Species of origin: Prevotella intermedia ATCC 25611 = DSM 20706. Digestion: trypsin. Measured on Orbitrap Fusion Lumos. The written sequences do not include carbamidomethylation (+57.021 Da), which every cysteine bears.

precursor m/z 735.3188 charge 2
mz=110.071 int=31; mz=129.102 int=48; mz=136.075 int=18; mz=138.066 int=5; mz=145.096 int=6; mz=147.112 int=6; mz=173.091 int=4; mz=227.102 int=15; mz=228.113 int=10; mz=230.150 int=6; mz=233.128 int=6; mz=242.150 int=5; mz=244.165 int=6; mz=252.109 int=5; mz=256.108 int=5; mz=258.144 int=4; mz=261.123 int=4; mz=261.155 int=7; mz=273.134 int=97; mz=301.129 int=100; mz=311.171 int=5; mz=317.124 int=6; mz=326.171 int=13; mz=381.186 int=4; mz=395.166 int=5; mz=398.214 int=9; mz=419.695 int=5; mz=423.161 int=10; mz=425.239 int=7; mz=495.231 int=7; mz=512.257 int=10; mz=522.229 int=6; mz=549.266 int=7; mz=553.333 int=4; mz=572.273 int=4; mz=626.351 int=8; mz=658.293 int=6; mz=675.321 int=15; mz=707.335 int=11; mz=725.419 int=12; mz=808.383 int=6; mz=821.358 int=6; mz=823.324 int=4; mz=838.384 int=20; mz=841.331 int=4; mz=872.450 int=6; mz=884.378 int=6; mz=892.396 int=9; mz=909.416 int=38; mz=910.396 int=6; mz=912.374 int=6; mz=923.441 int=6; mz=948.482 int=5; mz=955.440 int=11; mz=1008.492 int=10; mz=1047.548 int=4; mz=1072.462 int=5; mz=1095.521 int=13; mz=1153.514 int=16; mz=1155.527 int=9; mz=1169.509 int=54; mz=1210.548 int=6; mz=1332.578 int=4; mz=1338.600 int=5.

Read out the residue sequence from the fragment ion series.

Precursor: m/z 735.3188; charge: 2+; neutral mass: 1468.623 Da.

y ions in order from the C-terminus, measured from water plus a proton (19.018):
y1 147.112: +128.094 = K
y2 261.155: +114.043 = N
y3 398.214: +137.059 = H
y4 512.257: +114.043 = N
y5 675.321: +163.064 = Y
y6 838.384: +163.063 = Y
y7 909.416: +71.032 = A
y8 1008.492: +99.076 = V
y9 1095.521: +87.029 = S
y10 1210.548: +115.027 = D
y11 1338.600: +128.052 = Q
Delta (MH+ - last y): 131.03 = M

It matches MQDSVAYYNHNK, which is 1468.641 Da by calculation.

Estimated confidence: highly likely
What each peak is: 129.102 [y1-H2O], 909.416 [y7], 110.071 [immonium H], 838.384 [y6], 136.075 [immonium Y], 675.321 [y5], 1095.521 [y9], 512.257 [y4], 1008.492 [y8], 398.214 [y3], 892.396 [y7-NH3], 261.155 [y2], 495.231 [y4-NH3], 147.112 [y1], 821.358 [y6-NH3], 1210.548 [y10], 658.293 [y5-NH3], 1338.600 [y11], 419.695 [y6++], 381.186 [y3-NH3], 258.144 [internal SVA]